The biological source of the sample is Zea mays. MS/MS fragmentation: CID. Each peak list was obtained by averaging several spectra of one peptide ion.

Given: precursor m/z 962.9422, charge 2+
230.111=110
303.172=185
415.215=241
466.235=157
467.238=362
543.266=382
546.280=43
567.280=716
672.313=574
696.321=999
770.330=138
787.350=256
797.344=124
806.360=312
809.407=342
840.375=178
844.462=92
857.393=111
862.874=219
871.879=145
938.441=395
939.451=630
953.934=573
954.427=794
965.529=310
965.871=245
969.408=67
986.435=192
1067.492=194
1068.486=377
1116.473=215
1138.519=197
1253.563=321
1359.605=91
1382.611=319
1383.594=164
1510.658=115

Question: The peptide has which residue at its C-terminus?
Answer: The residue is arginine (R).

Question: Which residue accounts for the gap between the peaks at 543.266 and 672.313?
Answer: The difference is 129.047, which corresponds to glutamate (E), residue mass 129.043.

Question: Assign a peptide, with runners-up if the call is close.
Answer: IAETQEN(+0.98)AEEIETYQR (0.99)

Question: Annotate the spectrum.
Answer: 696.321 is y5, 954.427 is precursor-NH3²⁺, 567.280 is y4, 672.313 is b6, 953.934 is precursor-H2O²⁺, 938.441 is y7, 543.266 is b5, 809.407 is y6, 1253.563 is y10, 1382.611 is y11, 806.360 is y13²⁺, 787.350 is b7, 415.215 is b4, 1116.473 is b10, 1138.519 is y9, 1067.492 is y8, 303.172 is y2, 840.375 is b8-H2O, 1383.594 is y11 iso1, 466.235 is y3, 770.330 is b7-NH3, 797.344 is y13-H2O²⁺, 1510.658 is y12, 230.111 is internal TQ, 969.408 is b9-H2O